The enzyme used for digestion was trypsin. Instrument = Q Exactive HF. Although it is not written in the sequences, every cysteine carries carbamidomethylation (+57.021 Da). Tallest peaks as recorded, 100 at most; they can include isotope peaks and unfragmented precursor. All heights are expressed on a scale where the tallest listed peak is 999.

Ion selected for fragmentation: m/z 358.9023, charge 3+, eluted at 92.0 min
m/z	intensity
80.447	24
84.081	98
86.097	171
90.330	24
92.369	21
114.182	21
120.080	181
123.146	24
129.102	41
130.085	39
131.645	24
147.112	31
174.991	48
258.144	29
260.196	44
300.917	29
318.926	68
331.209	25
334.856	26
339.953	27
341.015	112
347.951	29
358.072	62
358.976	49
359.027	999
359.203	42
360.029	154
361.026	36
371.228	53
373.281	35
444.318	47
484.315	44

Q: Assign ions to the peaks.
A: 84.08: imm K-17; 86.10: imm L/I; 120.08: imm F; 129.10: y1-18; 130.09: y1-17; 147.11: y1; 258.14: b2; 260.20: y2; 371.23: b3; 373.28: y3; 444.32: y4; 484.32: b4

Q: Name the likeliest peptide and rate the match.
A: KELIFAILK
How sure: 99%
Alternative assignments: nothing close

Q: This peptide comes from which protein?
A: Transcription termination factor Rho (rho, A0ABM5M231), residues 35 to 43.

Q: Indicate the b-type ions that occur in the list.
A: b2, b3 and b4.

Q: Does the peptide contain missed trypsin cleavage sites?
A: Uncut after K1; total 1.